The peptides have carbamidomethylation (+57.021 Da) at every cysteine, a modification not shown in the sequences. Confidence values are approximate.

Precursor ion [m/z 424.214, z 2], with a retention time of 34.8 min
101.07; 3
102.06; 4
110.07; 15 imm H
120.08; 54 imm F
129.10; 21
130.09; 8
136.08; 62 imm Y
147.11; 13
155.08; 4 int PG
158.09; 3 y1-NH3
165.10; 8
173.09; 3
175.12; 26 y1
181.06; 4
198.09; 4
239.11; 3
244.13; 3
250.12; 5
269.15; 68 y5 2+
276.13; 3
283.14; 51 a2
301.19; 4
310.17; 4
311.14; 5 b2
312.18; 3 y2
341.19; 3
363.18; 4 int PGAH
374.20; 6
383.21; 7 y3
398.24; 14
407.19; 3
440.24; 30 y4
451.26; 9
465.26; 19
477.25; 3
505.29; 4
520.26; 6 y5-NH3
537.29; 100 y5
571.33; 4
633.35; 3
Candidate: YFPGAHR
Probability correct: 0.99
Modified residues: none
Theoretical neutral mass: 846.4137 Da
Share of listed intensity explained: 73%
Cleavages seen: 5 of 6
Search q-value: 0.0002
Precursor neutral mass: 846.413 Da
Order taken from the database: Y1-F2

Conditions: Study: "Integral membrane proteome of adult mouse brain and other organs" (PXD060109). The origin of the sample is Mus musculus. Protease used: trypsin.